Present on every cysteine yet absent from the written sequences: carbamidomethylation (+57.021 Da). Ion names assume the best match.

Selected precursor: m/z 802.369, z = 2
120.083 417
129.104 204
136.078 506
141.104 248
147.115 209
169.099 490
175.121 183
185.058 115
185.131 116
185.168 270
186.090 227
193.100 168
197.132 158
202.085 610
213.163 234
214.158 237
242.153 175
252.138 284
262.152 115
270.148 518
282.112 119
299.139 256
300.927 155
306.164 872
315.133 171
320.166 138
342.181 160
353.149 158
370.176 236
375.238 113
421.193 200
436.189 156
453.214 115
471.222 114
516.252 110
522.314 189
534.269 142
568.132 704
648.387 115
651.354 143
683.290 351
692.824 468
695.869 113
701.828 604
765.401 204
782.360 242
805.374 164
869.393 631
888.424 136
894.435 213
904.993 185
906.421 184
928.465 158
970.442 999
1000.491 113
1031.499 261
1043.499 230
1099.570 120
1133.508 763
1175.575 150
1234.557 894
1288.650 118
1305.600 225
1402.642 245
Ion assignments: 175.121: y1+ +R, 306.164: y2+ +M, 421.193: y3+ +D, 683.290: y5+ +FD, 782.360: y6+ +V, 869.393: y7+ +S, 970.442: y8+ +T, 1133.508: y9+ +Y, 1234.557: y10+ +T, 1305.600: y11+ +A, 1402.642: y12+ +P, 701.828: y12++, 202.085: b2+ +SN, 299.139: b3+ +P, 370.176: b4+ +A, 471.222: b5+ +T, 692.824: y12-H2O++, 185.058: b2-NH3+, 282.112: b3-NH3+, 353.149: b4-NH3+, 453.214: b5-H2O+, 342.181: a4+, 141.104: int. PA-CO, 169.099: int. PA, 252.138: int. PAT-H2O, 270.148: int. PAT, 120.083: imm F, 136.078: imm Y
Candidates, best first:
1. SNPATYTSVFDDMR, 99%
Mods: none; Molecular formula: C68H102N18O25S; Intensity explained: 63%; Protein: UvrABC system protein A (uvrA, A0AAW9JU16)

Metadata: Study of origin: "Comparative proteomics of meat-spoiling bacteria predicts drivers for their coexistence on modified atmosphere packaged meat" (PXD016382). Recorded for this sample: material: bacterial cells; medium: meat simulation medium; time: exponential growth phase. Proteolysis: trypsin. Data were collected with HCD fragmentation on Q Exactive HF-X.